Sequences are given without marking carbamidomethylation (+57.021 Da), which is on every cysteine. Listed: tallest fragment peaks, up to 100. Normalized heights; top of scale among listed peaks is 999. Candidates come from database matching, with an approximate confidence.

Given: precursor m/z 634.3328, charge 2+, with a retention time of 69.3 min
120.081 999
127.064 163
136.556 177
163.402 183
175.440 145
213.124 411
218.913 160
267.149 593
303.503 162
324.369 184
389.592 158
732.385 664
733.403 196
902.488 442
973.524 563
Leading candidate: FFAGLGLNCIR, probability 0.90
PTMs: only the fixed ones; Cleavages seen: 3 of 10; Observed mass: 1266.651 Da
Peak labels:
m/z 732.385: y6
m/z 902.488: y8
m/z 973.524: y9
m/z 267.149: a2
m/z 120.081: Imm-F

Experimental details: Organisms in this study: Lathyrus oleraceus and Aspergillus oryzae RIB40. Sample details: material: aqueous extract of colonized pea; time: 7 days; medium: whole yellow pea (solid-state fermentation). enzyme=trypsin. What were the spectra measured on? Orbitrap Exploris 480.